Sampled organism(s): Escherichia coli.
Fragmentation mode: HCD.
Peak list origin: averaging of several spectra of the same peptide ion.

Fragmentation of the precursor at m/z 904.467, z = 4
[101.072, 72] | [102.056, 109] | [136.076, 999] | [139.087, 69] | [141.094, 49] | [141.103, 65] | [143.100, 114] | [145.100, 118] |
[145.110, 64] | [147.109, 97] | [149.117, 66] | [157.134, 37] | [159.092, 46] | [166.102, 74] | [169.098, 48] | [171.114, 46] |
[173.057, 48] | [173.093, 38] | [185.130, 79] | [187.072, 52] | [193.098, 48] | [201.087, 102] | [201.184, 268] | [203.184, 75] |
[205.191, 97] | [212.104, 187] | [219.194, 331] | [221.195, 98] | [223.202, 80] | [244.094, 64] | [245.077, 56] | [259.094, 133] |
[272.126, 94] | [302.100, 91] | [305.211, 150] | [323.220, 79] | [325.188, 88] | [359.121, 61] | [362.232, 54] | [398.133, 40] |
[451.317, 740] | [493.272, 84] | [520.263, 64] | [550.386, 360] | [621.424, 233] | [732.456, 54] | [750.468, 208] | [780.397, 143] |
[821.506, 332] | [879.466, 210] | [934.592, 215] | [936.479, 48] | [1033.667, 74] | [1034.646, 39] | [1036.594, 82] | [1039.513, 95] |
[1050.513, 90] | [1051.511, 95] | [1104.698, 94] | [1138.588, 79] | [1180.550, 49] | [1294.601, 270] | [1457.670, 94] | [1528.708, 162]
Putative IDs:
#1 [iTRAQ8plex]-GMN[Deamidated]TAVGDEGGYAP[Oxidation]NLGSNAEALAVIAEAVK[iTRAQ8plex] [very high, 99%]
Mods: an iTRAQ 8-plex tag on the N-terminus, deamidation on N3, oxidation on P14 and an iTRAQ 8-plex tag on K31; Formula: C141[13C]14H252N40[15N]2O54S; Backbone bonds with an ion: 18 of 30; Protein's organism: Escherichia coli
Fragment assignments:
[101.072, 72] n/a | [102.056, 109] E immonium | [136.076, 999] Y immonium | [139.087, 69] n/a | [141.094, 49] n/a | [141.103, 65] n/a | [143.100, 114] n/a | [145.100, 118] TA-CO internal |
[145.110, 64] n/a | [147.109, 97] n/a | [149.117, 66] n/a | [157.134, 37] AL-CO internal | [159.092, 46] n/a | [166.102, 74] n/a | [169.098, 48] n/a | [171.114, 46] AV internal |
[173.057, 48] GD internal | [173.093, 38] TA internal | [185.130, 79] AL internal | [187.072, 52] EG internal | [193.098, 48] n/a | [201.087, 102] AE internal | [201.184, 268] n/a | [203.184, 75] n/a |
[205.191, 97] n/a | [212.104, 187] n/a | [219.194, 331] n/a | [221.195, 98] n/a | [223.202, 80] n/a | [244.094, 64] EGG internal | [245.077, 56] DE internal | [259.094, 133] n/a |
[272.126, 94] VGD internal | [302.100, 91] GDE internal | [305.211, 150] tag ion | [323.220, 79] n/a | [325.188, 88] n/a | [359.121, 61] GDEG internal | [362.232, 54] b1+ | [398.133, 40] n/a |
[451.317, 740] y1+ | [493.272, 84] b2+ | [520.263, 64] n/a | [550.386, 360] y2+ | [621.424, 233] y3+ | [732.456, 54] y4-H2O+ | [750.468, 208] y4+ | [780.397, 143] b5+ |
[821.506, 332] y5+ | [879.466, 210] b6+ | [934.592, 215] y6+ | [936.479, 48] b7+ | [1033.667, 74] y7+ | [1034.646, 39] n/a | [1036.594, 82] n/a | [1039.513, 95] n/a |
[1050.513, 90] n/a | [1051.511, 95] b8+ | [1104.698, 94] y8+ | [1138.588, 79] n/a | [1180.550, 49] b9+ | [1294.601, 270] b11+ | [1457.670, 94] b12+ | [1528.708, 162] b13+